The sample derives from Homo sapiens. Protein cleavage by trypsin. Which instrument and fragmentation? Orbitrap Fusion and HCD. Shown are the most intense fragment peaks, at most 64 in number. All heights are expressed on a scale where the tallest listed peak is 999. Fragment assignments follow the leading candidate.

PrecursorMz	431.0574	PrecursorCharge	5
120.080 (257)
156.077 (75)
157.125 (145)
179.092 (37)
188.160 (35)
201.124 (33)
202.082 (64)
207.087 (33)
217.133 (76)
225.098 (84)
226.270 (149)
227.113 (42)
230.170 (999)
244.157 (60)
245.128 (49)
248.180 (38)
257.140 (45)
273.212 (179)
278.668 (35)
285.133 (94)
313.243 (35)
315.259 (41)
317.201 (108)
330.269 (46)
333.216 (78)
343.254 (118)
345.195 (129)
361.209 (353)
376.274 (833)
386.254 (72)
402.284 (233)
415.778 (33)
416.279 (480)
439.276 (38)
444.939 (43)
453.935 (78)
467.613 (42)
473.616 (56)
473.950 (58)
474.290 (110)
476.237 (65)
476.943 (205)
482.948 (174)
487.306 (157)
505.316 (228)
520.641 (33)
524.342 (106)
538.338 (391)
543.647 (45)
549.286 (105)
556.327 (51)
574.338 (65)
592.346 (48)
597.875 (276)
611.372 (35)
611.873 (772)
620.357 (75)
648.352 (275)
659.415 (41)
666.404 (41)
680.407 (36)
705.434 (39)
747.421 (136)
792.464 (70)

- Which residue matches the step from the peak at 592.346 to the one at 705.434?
  The peaks are 113.088 apart, matching leucine or isoleucine (L/I) with residue mass 113.084.

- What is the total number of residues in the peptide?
  Its length is 12 residues.

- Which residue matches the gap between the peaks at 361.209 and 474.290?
  Gap 113.081: leucine or isoleucine (L/I), residue mass 113.084.

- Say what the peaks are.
  - immonium F, 120.080
- internal SL, 201.124
- internal HS-H2O, 207.087
- internal PF-CO, 217.133
- internal HS, 225.098
- intact tag, 230.170
- y2-H2O++, 244.157
- internal PF, 245.128
- internal FH-CO, 257.140
- internal FH, 285.133
- a1, 333.216
- b1, 361.209
- y1, 376.274
- b3++, 416.279
- b7+++, 453.935
- b2, 474.290
- b8+++, 482.948
- y2-H2O, 487.306
- y2, 505.316
- b9+++, 520.641
- b5++, 538.338
- y3-H2O, 574.338
- y3, 592.346
- b6++, 611.873
- b7++, 680.407
- y4, 705.434
- y5, 792.464

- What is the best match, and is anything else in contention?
  (+229.16)-MIK(+229.16)PFFHSLSEK(+229.16)
Confidence: almost certain, 99%

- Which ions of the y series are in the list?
  y1, y2, y3, y4 and y5.